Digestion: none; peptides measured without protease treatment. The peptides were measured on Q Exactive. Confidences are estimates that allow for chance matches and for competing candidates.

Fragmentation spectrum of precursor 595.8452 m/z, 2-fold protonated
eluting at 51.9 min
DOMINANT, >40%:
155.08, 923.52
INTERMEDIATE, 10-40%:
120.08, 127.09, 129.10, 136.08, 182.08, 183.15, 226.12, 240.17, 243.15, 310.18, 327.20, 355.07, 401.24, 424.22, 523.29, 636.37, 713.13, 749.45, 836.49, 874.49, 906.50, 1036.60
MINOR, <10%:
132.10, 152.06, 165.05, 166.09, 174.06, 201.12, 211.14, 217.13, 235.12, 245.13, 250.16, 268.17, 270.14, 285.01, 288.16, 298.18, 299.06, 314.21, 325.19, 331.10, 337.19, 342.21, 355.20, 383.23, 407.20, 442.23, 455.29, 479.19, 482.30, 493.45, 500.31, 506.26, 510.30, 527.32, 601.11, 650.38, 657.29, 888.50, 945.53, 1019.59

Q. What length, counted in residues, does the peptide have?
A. 11 residues long.

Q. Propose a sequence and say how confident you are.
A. GPISSILVNKY, probability 99%

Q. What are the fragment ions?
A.
* 127.09 = a2
* 136.08 = imm Y
* 155.08 = b2
* 182.08 = y1
* 183.15 = int PI-CO
* 201.12 = int IS
* 211.14 = int PI
* 240.17 = a3
* 243.15 = int NK
* 250.16 = b3-H2O
* 268.17 = b3
* 270.14 = int ISS-H2O
* 288.16 = int ISS
* 298.18 = int PIS
* 310.18 = y2
* 314.21 = int SIL
* 327.20 = a4
* 337.19 = b4-H2O
* 342.21 = int VNK
* 355.20 = b4
* 401.24 = int ISSI
* 407.20 = y3-NH3
* 424.22 = y3
* 442.23 = b5
* 455.29 = int LVNK
* 506.26 = y4-NH3
* 510.30 = y9-NH3 2+
* 523.29 = y4
* 636.37 = y5
* 749.45 = y6
* 836.49 = y7
* 906.50 = y8-NH3
* 923.52 = y8
* 1036.60 = y9